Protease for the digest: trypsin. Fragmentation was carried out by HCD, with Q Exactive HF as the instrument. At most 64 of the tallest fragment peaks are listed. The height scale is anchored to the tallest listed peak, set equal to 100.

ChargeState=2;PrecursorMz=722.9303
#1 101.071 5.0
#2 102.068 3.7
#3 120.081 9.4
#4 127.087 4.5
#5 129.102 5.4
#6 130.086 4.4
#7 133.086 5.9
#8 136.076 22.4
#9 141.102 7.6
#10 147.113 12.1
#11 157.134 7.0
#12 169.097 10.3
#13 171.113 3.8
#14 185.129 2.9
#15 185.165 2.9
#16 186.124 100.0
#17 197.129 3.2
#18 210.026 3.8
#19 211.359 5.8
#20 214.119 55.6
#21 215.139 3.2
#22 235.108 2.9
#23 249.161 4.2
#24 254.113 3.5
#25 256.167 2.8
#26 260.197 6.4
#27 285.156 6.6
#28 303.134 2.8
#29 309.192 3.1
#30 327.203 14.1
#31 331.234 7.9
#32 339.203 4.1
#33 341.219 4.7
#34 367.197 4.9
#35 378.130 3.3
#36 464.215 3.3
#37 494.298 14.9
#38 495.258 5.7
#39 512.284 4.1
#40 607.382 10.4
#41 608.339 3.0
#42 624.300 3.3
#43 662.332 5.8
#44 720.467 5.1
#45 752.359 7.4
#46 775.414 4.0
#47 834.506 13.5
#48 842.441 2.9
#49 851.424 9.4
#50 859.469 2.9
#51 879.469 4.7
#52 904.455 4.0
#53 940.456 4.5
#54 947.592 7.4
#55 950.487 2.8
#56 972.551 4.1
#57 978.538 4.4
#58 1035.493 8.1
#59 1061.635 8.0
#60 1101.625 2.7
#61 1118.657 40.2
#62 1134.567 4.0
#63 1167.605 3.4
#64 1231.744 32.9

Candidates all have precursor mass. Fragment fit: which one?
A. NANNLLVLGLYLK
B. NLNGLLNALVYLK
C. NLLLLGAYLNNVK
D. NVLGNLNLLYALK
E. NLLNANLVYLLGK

Which one? D, NVLGNLNLLYALK.

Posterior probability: 99%
Fragment assignments: {"129.10": "y1-H2O+", "130.09": "y1-NH3+", "136.08": "immonium Y", "147.11": "y1+", "157.13": "internal AL-CO", "171.11": "internal LG", "185.13": "internal AL", "186.12": "a2+", "214.12": "b2+", "235.11": "internal YA", "260.20": "y2+", "285.16": "internal LGN", "309.19": "b3-H2O+", "327.20": "b3+", "331.23": "y3+", "341.22": "internal LNL", "367.20": "b4-NH3+", "494.30": "y4+", "607.38": "y5+", "720.47": "y6+", "834.51": "y7+", "947.59": "y8+", "1061.64": "y9+", "1101.63": "y10-NH3+", "1118.66": "y10+", "1231.74": "y11+"}